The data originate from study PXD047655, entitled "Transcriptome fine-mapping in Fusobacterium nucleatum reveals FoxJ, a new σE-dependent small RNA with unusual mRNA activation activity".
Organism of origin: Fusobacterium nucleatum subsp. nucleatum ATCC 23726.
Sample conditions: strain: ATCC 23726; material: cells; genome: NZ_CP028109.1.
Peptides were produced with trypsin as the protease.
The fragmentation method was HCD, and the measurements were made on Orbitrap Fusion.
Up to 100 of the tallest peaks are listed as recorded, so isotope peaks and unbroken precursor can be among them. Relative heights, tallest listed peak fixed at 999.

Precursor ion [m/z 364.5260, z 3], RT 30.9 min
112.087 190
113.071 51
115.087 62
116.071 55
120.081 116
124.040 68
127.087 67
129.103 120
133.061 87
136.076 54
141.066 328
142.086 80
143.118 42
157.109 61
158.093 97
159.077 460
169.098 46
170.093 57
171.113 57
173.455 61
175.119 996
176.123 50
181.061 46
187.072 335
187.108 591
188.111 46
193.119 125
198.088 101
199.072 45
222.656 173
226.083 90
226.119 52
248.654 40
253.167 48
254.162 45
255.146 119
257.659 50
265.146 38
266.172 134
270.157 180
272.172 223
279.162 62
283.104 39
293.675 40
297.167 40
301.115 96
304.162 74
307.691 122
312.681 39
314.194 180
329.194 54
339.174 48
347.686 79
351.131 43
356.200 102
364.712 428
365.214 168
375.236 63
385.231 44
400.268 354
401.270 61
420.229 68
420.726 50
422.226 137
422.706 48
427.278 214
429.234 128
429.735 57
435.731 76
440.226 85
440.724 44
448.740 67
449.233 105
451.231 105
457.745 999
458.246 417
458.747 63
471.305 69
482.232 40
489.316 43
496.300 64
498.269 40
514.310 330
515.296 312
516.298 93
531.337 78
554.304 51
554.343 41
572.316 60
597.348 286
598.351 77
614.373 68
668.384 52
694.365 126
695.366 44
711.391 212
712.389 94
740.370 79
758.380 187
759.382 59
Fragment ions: [(175.119, "y1 +R"), (222.656, "y3++ +LR"), (531.337, "y4 +S"), (266.172, "y4++"), (171.113, "b2 +IG"), (157.109, "y1-H2O"), (158.093, "y1-NH3"), (314.194, "y2-NH3"), (427.278, "y3-NH3"), (514.310, "y4-NH3"), (257.659, "y4-NH3++"), (614.373, "y5-CH4SO"), (143.118, "a2"), (283.104, "int GEN-H2O"), (301.115, "int GEN"), (112.087, "immonium R-NH3"), (176.123, "y1 13C")]
Top hit: IGENM(ox)SLRR
Est. probability: 99%
Error: +0.8 ppm
Intensity explained: 22%
From protein: Elongation factor Ts (tsf, Q8R600)
Position in protein: 135-143
Taxon: Fusobacterium nucleatum
Observed mass: 1090.556 Da